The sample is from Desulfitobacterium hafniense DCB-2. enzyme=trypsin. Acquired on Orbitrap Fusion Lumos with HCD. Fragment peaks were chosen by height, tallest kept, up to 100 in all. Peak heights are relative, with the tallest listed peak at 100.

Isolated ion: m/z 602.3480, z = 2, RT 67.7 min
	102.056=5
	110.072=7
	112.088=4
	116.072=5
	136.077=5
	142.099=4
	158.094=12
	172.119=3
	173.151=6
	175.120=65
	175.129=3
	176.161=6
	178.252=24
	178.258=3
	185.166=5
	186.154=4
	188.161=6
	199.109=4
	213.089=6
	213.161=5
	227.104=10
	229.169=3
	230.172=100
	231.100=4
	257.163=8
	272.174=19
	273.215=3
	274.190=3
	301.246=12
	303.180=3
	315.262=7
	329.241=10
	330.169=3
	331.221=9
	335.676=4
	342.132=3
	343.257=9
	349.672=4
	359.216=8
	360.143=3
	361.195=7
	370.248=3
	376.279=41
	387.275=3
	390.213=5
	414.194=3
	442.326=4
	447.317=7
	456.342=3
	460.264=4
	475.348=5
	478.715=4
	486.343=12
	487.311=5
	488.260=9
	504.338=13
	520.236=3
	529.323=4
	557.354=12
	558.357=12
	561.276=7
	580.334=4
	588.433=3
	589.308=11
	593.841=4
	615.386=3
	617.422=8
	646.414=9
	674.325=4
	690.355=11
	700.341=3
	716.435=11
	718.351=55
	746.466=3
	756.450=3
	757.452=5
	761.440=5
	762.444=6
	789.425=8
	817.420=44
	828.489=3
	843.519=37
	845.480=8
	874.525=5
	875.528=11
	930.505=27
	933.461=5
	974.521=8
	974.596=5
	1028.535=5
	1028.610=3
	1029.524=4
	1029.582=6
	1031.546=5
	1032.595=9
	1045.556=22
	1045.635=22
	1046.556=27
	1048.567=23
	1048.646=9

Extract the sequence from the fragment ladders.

Neutral precursor mass: 1202.681 Da, from m/z 602.3480 at charge 2+.

Starting from water plus a proton (19.018), the y series reads from the C-terminus:
y1 175.120: +156.102 = R
y2 274.190: +99.070 = V
y3 387.275: +113.085 = L/I
y4 486.343: +99.068 = V
y5 615.386: +129.043 = E
y6 716.435: +101.049 = T
y7 845.480: +129.045 = E
From the last y ion up to MH+: 358.21 = E with the terminal +229.16

Stepping through the b ions from the N-terminus, beginning from a proton (1.007):
b1 359.216: +358.209 = E with the terminal +229.16
b2 488.260: +129.044 = E
b3 589.308: +101.048 = T
b4 718.351: +129.043 = E
b5 817.420: +99.069 = V
b6 930.505: +113.085 = L/I
b7 1029.582: +99.077 = V
How far from the last b ion to MH+ minus water? 156.10 = R

We match the spectrum to (+229.16)-EETEVLVR, calculated mass 1202.671 Da. Caveat: nothing in these steps tells L from I.

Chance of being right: 99%
Peak labels: 175.120 y1; 274.190 y2; 387.275 y3; 486.343 y4; 615.386 y5; 716.435 y6; 845.480 y7; 359.216 b1; 488.260 b2; 589.308 b3; 718.351 b4; 817.420 b5; 930.505 b6; 1029.582 b7; 158.094 y1-17; 257.163 y2-17; 370.248 y3-17; 700.341 b4-18; 331.221 a1; 460.264 a2; 690.355 a4; 789.425 a5; 330.169 TEV internal; 342.132 ETE-18 internal; 360.143 ETE internal; 102.056 immonium E; 112.088 immonium R-17; 230.172 whole tag